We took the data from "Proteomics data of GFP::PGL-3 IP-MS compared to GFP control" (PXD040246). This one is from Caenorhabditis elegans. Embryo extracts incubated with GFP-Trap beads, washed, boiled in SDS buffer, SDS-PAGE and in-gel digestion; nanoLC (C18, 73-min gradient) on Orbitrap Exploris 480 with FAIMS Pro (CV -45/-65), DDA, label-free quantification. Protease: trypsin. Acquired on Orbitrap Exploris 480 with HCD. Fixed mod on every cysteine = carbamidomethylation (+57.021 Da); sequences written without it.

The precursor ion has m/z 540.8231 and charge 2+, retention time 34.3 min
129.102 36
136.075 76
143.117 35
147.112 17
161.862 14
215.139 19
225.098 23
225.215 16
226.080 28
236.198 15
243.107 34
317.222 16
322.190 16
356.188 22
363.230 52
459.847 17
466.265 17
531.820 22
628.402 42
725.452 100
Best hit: QNLPPSALIK
Confidence: 90%
Mods: none
Chemical formula: C49H85N13O14
Mass error: -2.1 ppm
Share of listed intensity explained: 64%
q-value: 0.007
Neutral mass: 1079.632 Da
Residues the ladder does not order: Q1-N2, P5-I9
Assignments: 725.452 -> y7 | 363.230 -> y7++ | 628.402 -> y6 | 129.102 -> y1-H2O | 243.107 -> b2 | 226.080 -> b2-NH3 | 225.098 -> b2-H2O | 356.188 -> b3 | 531.820 -> p-H2O++ | 466.265 -> internal-PPSAL | 147.112 -> y1